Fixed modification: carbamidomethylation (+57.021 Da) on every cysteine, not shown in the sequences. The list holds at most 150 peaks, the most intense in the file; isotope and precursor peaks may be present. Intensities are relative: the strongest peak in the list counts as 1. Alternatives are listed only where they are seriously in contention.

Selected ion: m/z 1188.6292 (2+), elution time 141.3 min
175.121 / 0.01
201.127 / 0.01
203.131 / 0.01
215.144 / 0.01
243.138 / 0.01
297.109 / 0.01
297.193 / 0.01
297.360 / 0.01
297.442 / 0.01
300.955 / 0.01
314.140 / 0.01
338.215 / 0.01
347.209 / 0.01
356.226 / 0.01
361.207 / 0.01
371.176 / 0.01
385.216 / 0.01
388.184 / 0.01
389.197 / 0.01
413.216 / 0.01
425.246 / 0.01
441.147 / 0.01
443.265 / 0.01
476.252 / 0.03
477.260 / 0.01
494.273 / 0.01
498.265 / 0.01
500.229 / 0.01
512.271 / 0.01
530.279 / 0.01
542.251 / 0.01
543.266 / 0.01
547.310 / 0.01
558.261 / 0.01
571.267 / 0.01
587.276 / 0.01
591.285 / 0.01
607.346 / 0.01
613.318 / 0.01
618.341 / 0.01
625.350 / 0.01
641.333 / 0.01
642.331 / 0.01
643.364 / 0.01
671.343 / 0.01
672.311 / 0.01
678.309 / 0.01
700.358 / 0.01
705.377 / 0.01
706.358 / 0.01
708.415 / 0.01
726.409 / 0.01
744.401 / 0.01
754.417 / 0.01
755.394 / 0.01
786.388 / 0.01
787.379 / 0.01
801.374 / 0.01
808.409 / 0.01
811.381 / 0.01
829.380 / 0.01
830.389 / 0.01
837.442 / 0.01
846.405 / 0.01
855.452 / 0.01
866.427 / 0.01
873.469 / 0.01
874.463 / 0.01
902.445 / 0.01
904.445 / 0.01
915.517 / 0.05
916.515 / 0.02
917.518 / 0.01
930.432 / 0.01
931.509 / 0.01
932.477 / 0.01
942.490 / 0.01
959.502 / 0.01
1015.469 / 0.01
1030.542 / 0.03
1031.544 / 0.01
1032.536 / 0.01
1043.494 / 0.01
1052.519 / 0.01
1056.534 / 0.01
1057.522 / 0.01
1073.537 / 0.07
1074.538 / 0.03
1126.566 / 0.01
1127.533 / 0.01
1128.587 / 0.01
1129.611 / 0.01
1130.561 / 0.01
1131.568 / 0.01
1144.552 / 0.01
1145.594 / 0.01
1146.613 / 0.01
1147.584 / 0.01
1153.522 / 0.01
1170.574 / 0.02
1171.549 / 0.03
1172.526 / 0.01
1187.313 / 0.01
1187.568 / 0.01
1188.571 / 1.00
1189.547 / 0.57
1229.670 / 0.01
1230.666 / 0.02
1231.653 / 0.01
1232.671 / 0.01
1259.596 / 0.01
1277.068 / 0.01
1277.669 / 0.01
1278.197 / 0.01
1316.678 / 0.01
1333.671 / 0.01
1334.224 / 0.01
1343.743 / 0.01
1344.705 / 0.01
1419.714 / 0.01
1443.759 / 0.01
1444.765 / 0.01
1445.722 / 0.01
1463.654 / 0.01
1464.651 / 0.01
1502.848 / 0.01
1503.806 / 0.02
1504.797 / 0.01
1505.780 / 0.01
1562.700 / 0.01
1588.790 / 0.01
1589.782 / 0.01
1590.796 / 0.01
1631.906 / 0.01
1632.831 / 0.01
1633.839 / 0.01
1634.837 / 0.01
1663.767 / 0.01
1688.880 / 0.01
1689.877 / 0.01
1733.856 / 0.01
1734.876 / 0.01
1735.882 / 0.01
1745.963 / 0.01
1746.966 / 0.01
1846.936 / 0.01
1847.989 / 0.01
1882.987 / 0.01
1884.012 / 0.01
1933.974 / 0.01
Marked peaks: 175.12 y1 +R; 361.21 y2 +W; 547.31 y4 +SV; 618.34 y5 +A; 705.38 y6 +S; 915.52 y8 +PL; 1030.54 y9 +D; 1129.61 y10 +V; 1230.67 y11 +T; 1343.74 y12 +L; 1503.81 y13 +C; 1632.83 y14 +E; 1733.86 y15 +T; 1846.94 y16 +L; 1933.97 y17 +S; 243.14 b2 +EL; 356.23 b3 +L; 530.28 b5 +SS; 643.36 b6 +L; 873.47 b8 +TE; 808.41 y14-NH3++; 338.22 b3-H2O; 425.25 b4-H2O; 512.27 b5-H2O; 625.35 b6-H2O; 726.41 b7-H2O; 855.45 b8-H2O; 1015.47 b9-H2O; 1128.59 b10-H2O; 215.14 a2; 916.52 y8 isotope; 917.52 y8 2nd isotope; 1031.54 y9 isotope; 1504.80 y13 isotope; 1633.84 y14 isotope; 1634.84 y14 2nd isotope
First choice: ELLSSLTECLTVDPLSASVWR (99%)
Elemental formula: C104H170N26O35S
Explained intensity: 13%
Protein: Transmembrane protein 214 (TMEM214, Q6NUQ4)
Residues: 384-404
Organism: Homo sapiens
Precursor neutral mass: 2375.244 Da
Order not fixed by the main ion series: E1-L2, P14-L15, S18-V19

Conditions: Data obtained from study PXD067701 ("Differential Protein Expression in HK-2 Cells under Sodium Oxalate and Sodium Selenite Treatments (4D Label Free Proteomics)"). Origin (species): Homo sapiens. Experimental condition: strain: HK-2; material: cells; treatment: sodium oxalate. The proteins had been digested by trypsin. Measured on Q Exactive (HCD).